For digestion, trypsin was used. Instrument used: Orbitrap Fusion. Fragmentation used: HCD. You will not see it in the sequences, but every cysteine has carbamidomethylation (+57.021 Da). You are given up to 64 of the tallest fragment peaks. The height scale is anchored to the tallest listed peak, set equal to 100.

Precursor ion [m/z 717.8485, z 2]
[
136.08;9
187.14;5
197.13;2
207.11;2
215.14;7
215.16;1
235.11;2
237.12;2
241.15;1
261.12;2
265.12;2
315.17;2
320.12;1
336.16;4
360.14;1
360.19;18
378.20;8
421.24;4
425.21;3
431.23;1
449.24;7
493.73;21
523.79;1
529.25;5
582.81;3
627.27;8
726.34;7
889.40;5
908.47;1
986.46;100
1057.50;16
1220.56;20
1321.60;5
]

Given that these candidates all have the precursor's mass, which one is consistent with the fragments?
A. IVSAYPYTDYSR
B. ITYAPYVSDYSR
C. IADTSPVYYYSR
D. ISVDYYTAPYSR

Option: B; peptide: ITYAPYVSDYSR. Matching the b and y ions to the spectrum gives 2 for A, 13 for B, 2 for C and 2 for D.

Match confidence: firm
Annotation: 136.08 (Y immonium) | 187.14 (a2) | 197.13 (b2-H2O) | 207.11 (int. YA-CO) | 215.14 (b2) | 235.11 (int. YA) | 237.12 (int. TY-CO) | 261.12 (int. PY) | 265.12 (int. TY) | 336.16 (int. TYA) | 360.19 (b3-H2O) | 378.20 (b3) | 421.24 (a4) | 425.21 (y3) | 431.23 (b4-H2O) | 449.24 (b4) | 493.73 (y8²⁺) | 529.25 (y9²⁺) | 627.27 (y5) | 726.34 (y6) | 889.40 (y7) | 986.46 (y8) | 1057.50 (y9) | 1220.56 (y10) | 1321.60 (y11)